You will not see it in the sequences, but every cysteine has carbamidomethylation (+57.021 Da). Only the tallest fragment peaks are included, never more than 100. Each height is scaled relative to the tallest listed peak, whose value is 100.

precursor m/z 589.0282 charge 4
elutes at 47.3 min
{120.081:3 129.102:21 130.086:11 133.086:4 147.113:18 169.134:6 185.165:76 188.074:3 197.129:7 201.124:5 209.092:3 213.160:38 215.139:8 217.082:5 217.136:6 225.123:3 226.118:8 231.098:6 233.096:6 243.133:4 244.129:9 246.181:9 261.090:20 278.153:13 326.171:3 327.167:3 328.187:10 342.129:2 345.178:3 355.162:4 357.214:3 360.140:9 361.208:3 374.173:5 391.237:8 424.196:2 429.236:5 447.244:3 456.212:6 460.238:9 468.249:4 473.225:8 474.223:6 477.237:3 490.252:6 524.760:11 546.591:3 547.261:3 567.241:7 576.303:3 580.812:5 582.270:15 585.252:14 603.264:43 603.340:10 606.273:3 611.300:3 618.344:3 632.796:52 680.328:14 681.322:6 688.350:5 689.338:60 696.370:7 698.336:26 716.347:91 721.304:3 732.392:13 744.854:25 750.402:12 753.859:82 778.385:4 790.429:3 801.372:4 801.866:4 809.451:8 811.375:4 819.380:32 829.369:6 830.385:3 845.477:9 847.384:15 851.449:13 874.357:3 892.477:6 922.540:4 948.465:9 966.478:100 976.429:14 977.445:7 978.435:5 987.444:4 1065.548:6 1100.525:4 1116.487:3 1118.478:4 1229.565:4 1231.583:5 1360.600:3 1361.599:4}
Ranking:
1) DKTEELMELTDEQ[+0.9840]RNELMK [fair, 65%]
2) DKTEELMELTDEQRN[+0.9840]ELMK [speculative, 30%]
Positional isomers that this scan does not fully resolve.
Taxon: Homo sapiens
Interpreted peaks, assuming the first: 129.102 -> y1-H2O | 130.086 -> y1-NH3 | 147.113 -> y1 | 197.129 -> LT-H2O internal | 215.139 -> LT internal | 217.082 -> TD internal | 225.123 -> EL-H2O internal | 226.118 -> b2-H2O | 231.098 -> TE internal | 233.096 -> ME-CO internal | 243.133 -> EL internal | 244.129 -> b2 | 261.090 -> ME internal | 278.153 -> y2 | 327.167 -> b3-H2O | 342.129 -> TEE-H2O internal | 345.178 -> b3 | 360.140 -> TEE internal | 374.173 -> ELM internal | 391.237 -> y3 | 424.196 -> b7(2+) | 456.212 -> b4-H2O | 460.238 -> y7(2+) | 473.225 -> TEEL internal | 474.223 -> b4 | 524.760 -> y8(2+) | 546.591 -> y13(3+) | 582.270 -> y9(2+) | 585.252 -> b5-H2O | 603.264 -> b5 | 632.796 -> y10(2+) | 680.328 -> y11-H2O(2+) | 688.350 -> a6 | 689.338 -> y11(2+) | 698.336 -> b6-H2O | 716.347 -> b6 | 744.854 -> y12-H2O(2+) | 753.859 -> y12(2+) | 790.429 -> y6 | 819.380 -> y13(2+) | 829.369 -> b7-H2O | 847.384 -> b7 | 976.429 -> b8

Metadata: The sample under study is from Homo sapiens. Protease for the digest: trypsin. Precursors were fragmented using HCD.